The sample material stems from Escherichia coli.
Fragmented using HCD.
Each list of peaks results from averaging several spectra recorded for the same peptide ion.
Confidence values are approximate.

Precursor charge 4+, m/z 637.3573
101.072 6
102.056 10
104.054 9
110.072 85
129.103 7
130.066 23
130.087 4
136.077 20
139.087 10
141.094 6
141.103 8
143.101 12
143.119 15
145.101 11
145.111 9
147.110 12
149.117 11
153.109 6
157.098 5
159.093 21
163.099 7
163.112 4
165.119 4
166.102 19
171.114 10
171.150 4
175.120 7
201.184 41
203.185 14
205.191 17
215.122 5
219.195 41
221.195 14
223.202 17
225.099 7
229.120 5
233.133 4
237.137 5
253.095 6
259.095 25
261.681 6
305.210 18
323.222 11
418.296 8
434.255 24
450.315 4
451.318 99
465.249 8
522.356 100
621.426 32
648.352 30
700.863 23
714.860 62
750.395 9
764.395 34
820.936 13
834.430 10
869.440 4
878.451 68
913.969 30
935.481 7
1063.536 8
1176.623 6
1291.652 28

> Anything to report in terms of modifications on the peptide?
Yes. Modification list: an iTRAQ 8-plex tag on the N-terminus and an iTRAQ 8-plex tag on K17.

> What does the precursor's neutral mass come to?
The neutral mass is 2545.400 Da, from (m/z − 1.00728) × 4.

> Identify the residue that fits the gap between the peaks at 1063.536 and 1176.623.
The residue matching the gap of 113.087 is leucine or isoleucine (L/I), residue mass 113.084.

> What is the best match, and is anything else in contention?
[iTRAQ8plex]-EVDWTQLDHVIDAVVAK[iTRAQ8plex] (very strong, 99%)

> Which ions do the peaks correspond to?
Imm-Q at 101.072; Imm-E at 102.056; Imm-H at 110.072; internal AV-CO at 143.119; Imm-W at 159.093; internal AV at 171.114; internal DH-CO at 225.099; internal LD at 229.120; internal HV at 237.137; internal DH at 253.095; y2++ at 261.681; whole tag at 305.210; b1 at 434.255; y1 at 451.318; internal LDHV at 465.249; y2 at 522.356; y3 at 621.426; b3 at 648.352; b9++ at 714.860; b10++ at 764.395; b11++ at 820.936; b4 at 834.430; b12-H2O++ at 869.440; b12++ at 878.451; b13++ at 913.969; b5 at 935.481; b6 at 1063.536; b7 at 1176.623; b8 at 1291.652